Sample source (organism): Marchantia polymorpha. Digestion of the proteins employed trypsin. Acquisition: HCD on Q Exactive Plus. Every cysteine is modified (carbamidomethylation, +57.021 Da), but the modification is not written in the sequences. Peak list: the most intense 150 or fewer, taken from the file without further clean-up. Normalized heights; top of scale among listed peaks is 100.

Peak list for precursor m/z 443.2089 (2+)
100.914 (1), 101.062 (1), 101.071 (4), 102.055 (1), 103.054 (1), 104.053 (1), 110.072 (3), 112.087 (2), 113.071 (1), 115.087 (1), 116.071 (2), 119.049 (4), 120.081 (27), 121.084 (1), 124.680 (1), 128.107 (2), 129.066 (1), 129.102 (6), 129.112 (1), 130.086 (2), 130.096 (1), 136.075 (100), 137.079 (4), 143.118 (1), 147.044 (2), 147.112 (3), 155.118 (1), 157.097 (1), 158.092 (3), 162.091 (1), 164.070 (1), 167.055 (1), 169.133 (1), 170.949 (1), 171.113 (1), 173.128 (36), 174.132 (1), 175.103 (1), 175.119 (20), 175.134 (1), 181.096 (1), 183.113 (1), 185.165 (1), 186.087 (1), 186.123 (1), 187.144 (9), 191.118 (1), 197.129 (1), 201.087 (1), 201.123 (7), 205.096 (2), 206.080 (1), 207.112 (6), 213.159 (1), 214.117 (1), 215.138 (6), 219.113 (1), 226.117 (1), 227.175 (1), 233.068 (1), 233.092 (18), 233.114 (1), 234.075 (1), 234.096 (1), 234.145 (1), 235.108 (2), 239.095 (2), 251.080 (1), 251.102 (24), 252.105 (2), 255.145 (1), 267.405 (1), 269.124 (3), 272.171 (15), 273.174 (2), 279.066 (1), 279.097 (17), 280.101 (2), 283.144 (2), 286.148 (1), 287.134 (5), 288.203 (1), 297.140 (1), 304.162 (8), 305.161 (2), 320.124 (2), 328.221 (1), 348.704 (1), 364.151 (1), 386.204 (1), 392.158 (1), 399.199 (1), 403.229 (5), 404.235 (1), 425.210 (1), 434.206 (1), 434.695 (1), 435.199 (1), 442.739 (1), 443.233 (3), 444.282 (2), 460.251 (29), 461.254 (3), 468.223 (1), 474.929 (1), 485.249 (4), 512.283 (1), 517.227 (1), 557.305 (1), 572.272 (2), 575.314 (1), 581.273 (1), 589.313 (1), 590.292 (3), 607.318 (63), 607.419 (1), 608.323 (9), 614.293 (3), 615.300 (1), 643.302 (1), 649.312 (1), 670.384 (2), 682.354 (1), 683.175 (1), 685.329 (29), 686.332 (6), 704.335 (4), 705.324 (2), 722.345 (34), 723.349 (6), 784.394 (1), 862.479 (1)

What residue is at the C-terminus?
Arginine (R)

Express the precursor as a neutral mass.
First m/z − 1.00728, then × 2: 884.403 Da.

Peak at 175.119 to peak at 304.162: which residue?
Gap of 129.043 observed, consistent with residue mass 129.043 for glutamate (E).

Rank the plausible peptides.
* YDFGVER: very strong, 99%

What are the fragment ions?
102.055	imm E
112.087	imm R-NH3
120.081	imm F
121.084	imm F 13C
129.102	int. GV-CO
129.112	imm R
136.075	imm Y
137.079	imm Y 13C
157.097	int. GV
158.092	y1-NH3
175.119	y1
205.096	int. FG
251.102	a2
252.105	a2 13C
279.097	b2
280.101	b2 13C
286.148	y2-H2O
287.134	y2-NH3
304.162	y2
320.124	int. DFG
386.204	y3-NH3
403.229	y3
404.235	y3 13C
434.206	p-H2O++
434.695	p-NH3++
435.199	p-NH3++ 13C
460.251	y4
461.254	y4 13C
589.313	y5-H2O
590.292	y5-NH3
607.318	y5
608.323	y5 13C
704.335	y6-H2O
705.324	y6-NH3
722.345	y6
723.349	y6 13C

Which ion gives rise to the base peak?
The m/z 136.075 peak is imm Y, meaning the immonium ion of tyrosine.